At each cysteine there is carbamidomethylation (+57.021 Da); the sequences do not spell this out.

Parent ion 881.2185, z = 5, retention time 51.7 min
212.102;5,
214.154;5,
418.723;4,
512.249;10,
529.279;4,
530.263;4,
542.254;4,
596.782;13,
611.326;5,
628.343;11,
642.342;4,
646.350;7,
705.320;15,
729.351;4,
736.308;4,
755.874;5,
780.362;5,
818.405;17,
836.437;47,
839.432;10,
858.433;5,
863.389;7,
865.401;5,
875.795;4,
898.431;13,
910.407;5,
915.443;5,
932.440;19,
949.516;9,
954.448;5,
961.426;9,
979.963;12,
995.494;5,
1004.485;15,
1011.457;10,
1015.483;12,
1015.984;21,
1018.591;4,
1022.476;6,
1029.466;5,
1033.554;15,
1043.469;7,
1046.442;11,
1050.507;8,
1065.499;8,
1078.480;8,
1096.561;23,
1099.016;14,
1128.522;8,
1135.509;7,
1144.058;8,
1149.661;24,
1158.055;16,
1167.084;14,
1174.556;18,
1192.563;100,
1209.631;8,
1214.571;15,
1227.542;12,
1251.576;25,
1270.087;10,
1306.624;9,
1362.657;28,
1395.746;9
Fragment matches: y4 542.254, y5 705.320, y6 818.405, y7 932.440, y9 1192.563, y9^2 596.782, y11 1362.657, y14^2 910.407, y20^2 1214.571, y22^3 898.431, b6 646.350, y8-NH3 1078.480, y9-H2O 1174.556, y21-NH3^2 1270.087, b5-H2O 529.279, b5-NH3 530.263, b6-H2O 628.343, b8-H2O 839.432, b17-NH3^2 915.443, b21-NH3^2 1144.058, a2 214.154, internal PN 212.102
Best candidate: QIFGTVPNVGVFDTAYHQTMPAHAFM(+15.99)YGLPYNLYEEHK
Posterior probability: 0.55
Other contenders: QIFGTVPNVGVFDTAYHQTM(+15.99)PAHAFMYGLPYNLYEEHK (prob. 0.30)
The fragments leave the site open.
From protein: Probable acetate kinase (PPAR00522_LOCUS19293, A0A7S0VF08); Position in protein: 146-183; Neutral mass: 4401.056 Da

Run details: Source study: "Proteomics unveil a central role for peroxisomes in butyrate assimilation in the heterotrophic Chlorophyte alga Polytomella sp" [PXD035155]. The biological material was derived from Polytomella sp. SAG 198.80. The sample: strain: SAG 198.80; material: cells; medium: HBP medium with butyrate (1 gC/L); time: exponential growth phase. Proteins were digested with trypsin. MS/MS acquired on Q Exactive HF.